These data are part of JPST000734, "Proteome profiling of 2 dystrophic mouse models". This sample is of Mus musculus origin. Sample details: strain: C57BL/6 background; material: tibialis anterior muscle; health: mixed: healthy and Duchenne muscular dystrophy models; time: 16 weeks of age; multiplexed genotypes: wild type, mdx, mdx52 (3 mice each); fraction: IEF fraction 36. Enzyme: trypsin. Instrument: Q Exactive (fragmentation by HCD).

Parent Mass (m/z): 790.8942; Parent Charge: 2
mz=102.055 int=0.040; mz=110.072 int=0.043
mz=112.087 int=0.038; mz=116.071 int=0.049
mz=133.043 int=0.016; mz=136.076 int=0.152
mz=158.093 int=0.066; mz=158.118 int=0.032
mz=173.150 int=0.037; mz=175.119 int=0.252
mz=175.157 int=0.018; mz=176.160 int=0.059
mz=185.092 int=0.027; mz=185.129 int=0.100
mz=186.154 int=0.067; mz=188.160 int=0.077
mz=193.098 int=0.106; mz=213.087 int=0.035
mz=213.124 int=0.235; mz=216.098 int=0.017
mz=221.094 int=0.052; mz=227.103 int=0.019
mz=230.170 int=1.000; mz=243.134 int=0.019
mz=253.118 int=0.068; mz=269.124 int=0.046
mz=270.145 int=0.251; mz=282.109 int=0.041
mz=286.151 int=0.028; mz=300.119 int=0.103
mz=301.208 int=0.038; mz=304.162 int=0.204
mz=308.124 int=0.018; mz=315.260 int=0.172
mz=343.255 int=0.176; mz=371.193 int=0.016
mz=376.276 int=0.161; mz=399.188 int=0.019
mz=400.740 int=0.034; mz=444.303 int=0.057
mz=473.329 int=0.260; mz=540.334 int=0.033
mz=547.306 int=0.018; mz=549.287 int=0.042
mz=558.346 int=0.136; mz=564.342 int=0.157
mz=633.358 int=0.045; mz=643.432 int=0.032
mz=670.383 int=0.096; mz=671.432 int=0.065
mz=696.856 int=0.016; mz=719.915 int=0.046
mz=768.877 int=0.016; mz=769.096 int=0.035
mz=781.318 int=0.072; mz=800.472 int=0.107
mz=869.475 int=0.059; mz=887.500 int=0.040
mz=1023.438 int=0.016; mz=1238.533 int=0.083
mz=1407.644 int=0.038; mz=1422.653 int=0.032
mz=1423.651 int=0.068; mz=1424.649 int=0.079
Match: [+229.1629]-ITNLESC[+57.0215]TEER (0.99)
PTMs: a TMT 6/10/11-plex tag on the N-terminus and carbamidomethylation on C7 | Formula: C61[13C]4H110N17[15N]O25S | Calculated monoisotopic mass: 1579.7715 Da | Precursor error: +1.5 ppm | Protein match: STE20-related kinase adapter protein beta (Stradb, Q8K4T3) | Measured neutral mass: 1579.774 Da
Peak assignments: 175.119 is y1, 304.162 is y2, 781.318 is y6, 1023.438 is y8, 1238.533 is y10, 343.255 is b1, 444.303 is b2, 558.346 is b3, 671.432 is b4, 800.472 is b5, 887.500 is b6, 158.093 is y1-NH3, 286.151 is y2-H2O, 540.334 is b3-H2O, 315.260 is a1, 643.432 is a4, 102.055 is immonium E, 112.087 is immonium R-NH3, 133.043 is immonium C(cam), 230.170 is cleaved tag